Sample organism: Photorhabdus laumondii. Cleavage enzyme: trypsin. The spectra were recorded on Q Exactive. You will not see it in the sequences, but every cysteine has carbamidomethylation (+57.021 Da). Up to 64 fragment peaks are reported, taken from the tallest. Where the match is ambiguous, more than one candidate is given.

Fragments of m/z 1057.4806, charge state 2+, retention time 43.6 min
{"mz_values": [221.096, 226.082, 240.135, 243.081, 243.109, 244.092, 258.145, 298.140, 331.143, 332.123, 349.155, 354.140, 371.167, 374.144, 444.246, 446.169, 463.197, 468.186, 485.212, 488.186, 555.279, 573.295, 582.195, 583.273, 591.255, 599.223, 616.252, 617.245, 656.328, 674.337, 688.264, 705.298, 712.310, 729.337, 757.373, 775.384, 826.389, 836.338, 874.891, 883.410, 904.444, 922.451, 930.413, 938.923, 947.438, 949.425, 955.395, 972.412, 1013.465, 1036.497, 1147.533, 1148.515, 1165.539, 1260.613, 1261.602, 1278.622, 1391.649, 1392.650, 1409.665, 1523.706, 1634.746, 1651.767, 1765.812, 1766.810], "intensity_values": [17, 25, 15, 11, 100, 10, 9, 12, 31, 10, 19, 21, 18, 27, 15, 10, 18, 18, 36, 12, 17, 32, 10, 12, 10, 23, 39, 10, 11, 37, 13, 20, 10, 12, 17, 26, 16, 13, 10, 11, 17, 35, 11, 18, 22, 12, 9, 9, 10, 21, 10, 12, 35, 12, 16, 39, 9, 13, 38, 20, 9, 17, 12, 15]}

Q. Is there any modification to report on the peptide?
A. No.

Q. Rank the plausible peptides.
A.
#1 VSEKETTFNELMNQNQMA 99%

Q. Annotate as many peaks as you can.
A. internal NQ at 243.11; b11 at 1278.62; b12 at 1409.67; b6 at 674.34; internal NQNQ at 485.21; b8 at 922.45; b10 at 1165.54; y3-H2O at 331.14; internal MNQ at 374.14; b7 at 775.38; internal NE-H2O at 226.08; b16²⁺ at 947.44; b9 at 1036.50; y6 at 705.30; b13 at 1523.71; y3 at 349.16; y4 at 463.20; internal QNQ at 371.17; b16-NH3²⁺ at 938.92; b5-H2O at 555.28; b14 at 1651.77; b8-H2O at 904.44; b7-H2O at 757.37; y2 at 221.10; b11-NH3 at 1261.60; b14²⁺ at 826.39; internal EK-H2O at 240.14; b15 13C at 1766.81; b4 at 444.25; b12-NH3 at 1392.65; y7 at 836.34; b10-NH3 at 1148.52; b15 at 1765.81; internal MNQN at 488.19; y8 at 949.43; b11-H2O at 1260.61; b3-H2O at 298.14; b10²⁺ at 583.27; b15²⁺ at 883.41; b6-H2O at 656.33; b15-NH3²⁺ at 874.89; internal NE at 244.09; y4-NH3 at 446.17; b10-H2O at 1147.53; y5 at 591.26; b12-H2O at 1391.65; b14-NH3 at 1634.75; internal EK at 258.15

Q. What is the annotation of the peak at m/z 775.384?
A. m/z 775.384 corresponds to b7, i.e. the first 7 residues (VSEKETT), charge 1+.

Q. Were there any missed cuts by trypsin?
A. 1 (after K4).